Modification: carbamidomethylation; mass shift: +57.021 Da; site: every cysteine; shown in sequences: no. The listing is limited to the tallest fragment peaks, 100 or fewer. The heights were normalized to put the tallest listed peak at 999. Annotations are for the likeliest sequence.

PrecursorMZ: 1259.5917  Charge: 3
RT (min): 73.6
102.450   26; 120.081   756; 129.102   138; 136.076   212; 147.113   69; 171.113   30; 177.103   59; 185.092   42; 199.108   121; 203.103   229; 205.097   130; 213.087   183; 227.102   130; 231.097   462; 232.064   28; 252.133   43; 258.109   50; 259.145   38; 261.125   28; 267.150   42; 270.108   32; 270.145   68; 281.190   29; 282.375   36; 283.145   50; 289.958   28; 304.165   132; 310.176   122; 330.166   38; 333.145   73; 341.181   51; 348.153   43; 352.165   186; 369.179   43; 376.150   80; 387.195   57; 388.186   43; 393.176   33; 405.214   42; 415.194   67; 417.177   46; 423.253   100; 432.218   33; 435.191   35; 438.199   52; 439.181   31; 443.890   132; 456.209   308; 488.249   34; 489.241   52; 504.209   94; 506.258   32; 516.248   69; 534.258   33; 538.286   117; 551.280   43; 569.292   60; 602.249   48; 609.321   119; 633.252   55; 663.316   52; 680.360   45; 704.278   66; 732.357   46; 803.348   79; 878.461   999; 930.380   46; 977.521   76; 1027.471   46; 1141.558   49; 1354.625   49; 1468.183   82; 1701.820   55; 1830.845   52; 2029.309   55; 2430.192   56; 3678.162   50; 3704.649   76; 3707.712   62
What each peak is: 147.113 = y1 +K, 310.176 = y2 +Y, 538.286 = y4 +DL, 609.321 = y5 +A, 680.360 = y6 +A, 878.461 = y8 +PT, 977.521 = y9 +V, 231.097 = b2 +TE, 330.166 = b3 +V, 534.258 = b5 +GF, 129.102 = y1-H2O, 213.087 = b2-H2O, 369.179 = b4-H2O, 516.248 = b5-H2O, 663.316 = b6-H2O, 203.103 = a2, 506.258 = a5, 171.113 = int AV, 177.103 = int GF-CO, 199.108 = int PT, 205.097 = int GF, 227.102 = int PE, 252.133 = int PTA-H2O, 258.109 = int QE, 261.125 = int YP, 270.145 = int PTA, 304.165 = int VGF, 341.181 = int PTAA, 352.165 = int GFF, 376.150 = int PDY, 393.176 = int YTGA, 439.181 = int PEPD, 456.209 = int PTAAD, 504.209 = int PDYQ, 569.292 = int PTAADL, 602.249 = int PEPDY, 633.252 = int PDYQE, 120.081 = imm. F, 136.076 = imm. Y
Hits: {"TEVGFFYPEPDYQEAVKDYTGAEYVPTAADLYK": "good, 90%"}
Modified residues: none | Elemental formula: C176H246N36O57 | Cleavages seen: 10 of 32 | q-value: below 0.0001 | Source protein: Alpha/beta fold hydrolase (FUT82_12860, A0A0B7GWZ7) | Order not fixed by the main ion series: T1-E2, G4-F5, F6-Y24, P26-T27, D30-L31

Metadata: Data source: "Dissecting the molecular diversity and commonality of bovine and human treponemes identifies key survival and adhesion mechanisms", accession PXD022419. Conditions of this sample: material: cell pellet. The digest was prepared with trypsin. Run on Q Exactive.